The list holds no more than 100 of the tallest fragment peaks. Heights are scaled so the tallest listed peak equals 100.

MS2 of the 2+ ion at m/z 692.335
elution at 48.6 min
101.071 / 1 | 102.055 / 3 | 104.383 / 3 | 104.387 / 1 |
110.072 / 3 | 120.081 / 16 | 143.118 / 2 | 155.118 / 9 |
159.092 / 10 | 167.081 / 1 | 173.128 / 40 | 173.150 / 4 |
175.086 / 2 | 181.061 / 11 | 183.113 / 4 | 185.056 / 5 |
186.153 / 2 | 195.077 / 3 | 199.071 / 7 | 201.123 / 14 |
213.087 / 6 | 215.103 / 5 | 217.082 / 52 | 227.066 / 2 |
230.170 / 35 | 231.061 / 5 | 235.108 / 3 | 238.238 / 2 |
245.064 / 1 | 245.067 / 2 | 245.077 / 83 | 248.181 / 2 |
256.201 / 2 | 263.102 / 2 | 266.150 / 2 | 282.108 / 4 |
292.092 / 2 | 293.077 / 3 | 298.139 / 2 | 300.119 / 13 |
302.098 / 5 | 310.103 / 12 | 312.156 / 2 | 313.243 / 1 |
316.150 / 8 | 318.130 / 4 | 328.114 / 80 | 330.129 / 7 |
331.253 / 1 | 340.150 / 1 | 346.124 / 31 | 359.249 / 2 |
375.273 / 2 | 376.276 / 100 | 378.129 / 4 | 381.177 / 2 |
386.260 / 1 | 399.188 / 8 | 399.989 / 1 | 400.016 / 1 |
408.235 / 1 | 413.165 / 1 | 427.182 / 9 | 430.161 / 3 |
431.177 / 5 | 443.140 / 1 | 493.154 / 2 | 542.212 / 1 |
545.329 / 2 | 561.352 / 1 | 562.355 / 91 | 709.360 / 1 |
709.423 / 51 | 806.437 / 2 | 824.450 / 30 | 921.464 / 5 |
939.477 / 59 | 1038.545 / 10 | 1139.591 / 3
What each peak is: 376.28 (y1 +K[TMT6plex]), 562.36 (y2 +W), 709.42 (y3 +F), 824.45 (y4 +D), 939.48 (y5 +D), 1038.55 (y6 +V), 1139.59 (y7 +T), 245.08 (b2 +DE), 346.12 (b3 +T), 359.25 (y1-NH3), 545.33 (y2-NH3), 806.44 (y4-H2O), 921.46 (y5-H2O), 227.07 (b2-H2O), 328.11 (b3-H2O), 427.18 (b4-H2O), 542.21 (b5-H2O), 217.08 (a2), 318.13 (a3), 173.13 (TV-CO internal), 183.11 (TV-H2O internal), 201.12 (TV internal), 215.10 (VD internal), 231.06 (DD internal), 235.11 (DF-CO internal), 263.10 (DF internal), 298.14 (TVD-H2O internal), 316.15 (TVD internal), 330.13 (VDD internal), 378.13 (DDF internal), 431.18 (TVDD internal), 102.06 (E immonium), 120.08 (F immonium), 159.09 (W immonium), 230.17 (intact tag)
Putative IDs:
* DETVDDFWK[TMT6plex] | very strong, 99%
Calculated monoisotopic mass: 1382.6557 Da
Intensity explained: 85%
Residues the ladder does not order: D1-E2

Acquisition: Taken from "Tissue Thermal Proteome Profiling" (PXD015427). Organism: Rattus norvegicus. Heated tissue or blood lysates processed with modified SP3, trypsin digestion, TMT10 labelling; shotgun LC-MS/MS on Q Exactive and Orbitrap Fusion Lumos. Cleavage enzyme: trypsin. Fragmentation was done with HCD.